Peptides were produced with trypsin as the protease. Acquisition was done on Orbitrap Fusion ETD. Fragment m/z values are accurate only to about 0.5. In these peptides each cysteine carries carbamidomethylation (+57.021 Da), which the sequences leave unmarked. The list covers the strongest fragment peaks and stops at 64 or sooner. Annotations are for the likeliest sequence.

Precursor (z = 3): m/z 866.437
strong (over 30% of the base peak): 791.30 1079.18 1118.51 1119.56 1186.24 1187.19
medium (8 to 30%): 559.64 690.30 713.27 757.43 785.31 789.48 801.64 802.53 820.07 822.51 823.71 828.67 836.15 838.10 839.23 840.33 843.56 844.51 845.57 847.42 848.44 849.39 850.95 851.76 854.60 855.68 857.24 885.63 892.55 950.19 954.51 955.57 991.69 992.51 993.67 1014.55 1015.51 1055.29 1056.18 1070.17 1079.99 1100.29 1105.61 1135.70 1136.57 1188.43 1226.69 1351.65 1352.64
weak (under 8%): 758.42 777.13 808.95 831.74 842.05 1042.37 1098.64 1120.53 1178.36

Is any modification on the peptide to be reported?
No reportable modification.

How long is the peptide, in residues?
22 residues long.

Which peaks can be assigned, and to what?
690.30 (y6) | 892.55 (y8) | 1118.51 (y10) | 820.07 (y14++) | 885.63 (y15++) | 950.19 (y16++) | 1014.55 (y17++) | 1079.18 (y18++) | 1135.70 (y19++) | 1186.24 (y20++) | 791.30 (y20+++) | 1351.65 (b11) | 954.51 (b16++) | 1042.37 (b9-H2O) | 1119.56 (y10 isotope) | 1352.64 (b11 isotope)

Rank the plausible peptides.
LITLEEEMTKYKPESDELTAEK
Probability correct: 99%
Other contenders: n/a

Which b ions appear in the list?
b11 and b16.

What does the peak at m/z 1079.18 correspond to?
That's y18++ at m/z 1079.18, in other words the last 18 residues (EEEMTKYKPESDELTAEK), charge 2+.

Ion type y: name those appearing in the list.
y6, y8, y10, y14, y15, y16, y17, y18, y19 and y20.